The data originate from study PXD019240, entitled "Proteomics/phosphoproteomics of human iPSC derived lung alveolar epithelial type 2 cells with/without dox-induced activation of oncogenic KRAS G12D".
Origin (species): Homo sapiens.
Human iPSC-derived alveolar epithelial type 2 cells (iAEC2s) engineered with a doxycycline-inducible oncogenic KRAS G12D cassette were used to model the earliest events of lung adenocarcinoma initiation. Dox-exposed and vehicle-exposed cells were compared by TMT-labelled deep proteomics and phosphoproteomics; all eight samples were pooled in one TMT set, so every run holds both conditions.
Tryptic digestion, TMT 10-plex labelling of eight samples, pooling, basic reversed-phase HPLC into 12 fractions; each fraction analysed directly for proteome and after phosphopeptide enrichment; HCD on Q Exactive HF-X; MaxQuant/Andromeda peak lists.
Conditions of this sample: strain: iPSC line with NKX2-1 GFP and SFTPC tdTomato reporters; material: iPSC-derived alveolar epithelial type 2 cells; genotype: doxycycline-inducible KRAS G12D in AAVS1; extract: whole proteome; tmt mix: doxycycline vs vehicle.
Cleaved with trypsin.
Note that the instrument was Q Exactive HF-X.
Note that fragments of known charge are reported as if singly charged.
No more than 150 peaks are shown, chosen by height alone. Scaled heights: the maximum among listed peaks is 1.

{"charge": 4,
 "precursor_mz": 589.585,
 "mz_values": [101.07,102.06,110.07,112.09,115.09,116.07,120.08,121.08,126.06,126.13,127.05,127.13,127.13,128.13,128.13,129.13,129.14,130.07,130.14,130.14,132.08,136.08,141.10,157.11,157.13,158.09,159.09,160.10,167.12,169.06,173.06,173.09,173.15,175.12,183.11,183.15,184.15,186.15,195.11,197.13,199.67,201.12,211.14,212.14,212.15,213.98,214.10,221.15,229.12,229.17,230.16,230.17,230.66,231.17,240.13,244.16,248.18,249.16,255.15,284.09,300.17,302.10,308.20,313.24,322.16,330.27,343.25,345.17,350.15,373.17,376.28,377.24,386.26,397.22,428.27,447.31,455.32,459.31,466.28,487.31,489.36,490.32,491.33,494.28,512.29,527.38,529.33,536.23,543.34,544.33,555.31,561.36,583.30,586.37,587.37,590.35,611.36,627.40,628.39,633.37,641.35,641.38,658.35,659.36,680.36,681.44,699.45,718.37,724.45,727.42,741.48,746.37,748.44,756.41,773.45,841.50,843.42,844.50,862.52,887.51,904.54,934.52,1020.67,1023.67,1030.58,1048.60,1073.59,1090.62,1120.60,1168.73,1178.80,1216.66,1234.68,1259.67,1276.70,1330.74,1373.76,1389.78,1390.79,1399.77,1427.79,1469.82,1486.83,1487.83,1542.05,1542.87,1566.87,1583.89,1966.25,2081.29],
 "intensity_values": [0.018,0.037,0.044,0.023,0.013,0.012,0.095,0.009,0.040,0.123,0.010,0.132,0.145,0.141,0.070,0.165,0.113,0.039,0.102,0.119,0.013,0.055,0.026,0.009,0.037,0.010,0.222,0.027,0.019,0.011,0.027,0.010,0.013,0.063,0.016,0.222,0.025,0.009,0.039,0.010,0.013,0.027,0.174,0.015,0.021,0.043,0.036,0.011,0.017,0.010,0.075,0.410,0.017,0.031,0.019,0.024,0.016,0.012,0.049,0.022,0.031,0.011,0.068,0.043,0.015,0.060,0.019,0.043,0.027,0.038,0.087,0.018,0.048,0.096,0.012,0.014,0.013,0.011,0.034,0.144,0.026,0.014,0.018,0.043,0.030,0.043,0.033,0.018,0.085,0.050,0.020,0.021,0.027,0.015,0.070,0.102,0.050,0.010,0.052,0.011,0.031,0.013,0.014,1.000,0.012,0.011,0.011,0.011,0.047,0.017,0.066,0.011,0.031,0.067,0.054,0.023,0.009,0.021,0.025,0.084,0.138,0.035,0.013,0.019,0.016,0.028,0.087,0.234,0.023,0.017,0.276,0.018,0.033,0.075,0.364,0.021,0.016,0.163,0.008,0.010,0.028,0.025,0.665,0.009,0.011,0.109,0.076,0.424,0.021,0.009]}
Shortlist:
#1 (+229.16)-KEGDLPPLWWYIVTRPR [0.98]
Molecular formula: C110[13C]4H172N27[15N]O26; Calculated monoisotopic mass: 2354.3102 Da; Intensity explained: 75%; Backbone bonds with an ion: 14 of 16; Protein: NADH dehydrogenase [ubiquinone] 1 beta subcomplex subunit 9 (NDUFB9, Q9Y6M9); Location: 159-175; Protein's organism: Homo sapiens
Matched peaks: 175.12: y1 +R, 428.27: y3 +RP, 529.33: y4 +T, 628.39: y5 +V, 741.48: y6 +I, 904.54: y7 +Y, 1090.62: y8 +W, 1276.70: y9 +W, 1389.78: y10 +L, 1486.83: y11 +P, 1583.89: y12 +P, 487.31: b2 +(+229.16)-KE, 244.16: b2++, 544.33: b3 +G, 659.36: b4 +D, 157.11: y1-H2O, 158.09: y1-NH3, 255.15: y2-NH3, 512.29: y4-NH3, 611.36: y5-NH3, 724.45: y6-NH3, 887.51: y7-NH3, 1073.59: y8-NH3, 1259.67: y9-NH3, 1469.82: y11-NH3, 1566.87: y12-NH3, 641.35: b4-H2O, 330.27: a1, 459.31: a2, 167.12: internal PP-CO, 173.06: internal GD, 183.11: internal VT-H2O, 183.15: internal LP-CO, 195.11: internal PP, 201.12: internal VT, 211.14: internal LP, 229.12: internal DL, 284.09: internal EGD-H2O, 300.17: internal LW, 302.10: internal EGD, 308.20: internal LPP, 322.16: internal WY-CO, 345.17: internal WW-CO, 350.15: internal WY, 373.17: internal WW, 397.22: internal PLW, 494.28: internal PPLW, 536.23: internal WWY, 583.30: internal PLWW, 680.36: internal PPLWW, 746.37: internal PLWWY, 843.42: internal PPLWWY, 102.06: Imm-E, 112.09: Imm-R-NH3, 136.08: Imm-Y, 159.09: Imm-W, 230.17: whole tag, 126.13: reporter, 127.13: reporter, 127.13: reporter, 128.13: reporter, 128.13: reporter, 129.13: reporter, 129.14: reporter, 130.14: reporter, 130.14: reporter, 160.10: Imm-W 13C, 184.15: internal LP-CO 13C, 212.15: internal LP 13C, 231.17: whole tag 13C, 1390.79: y10 13C, 1487.83: y11 13C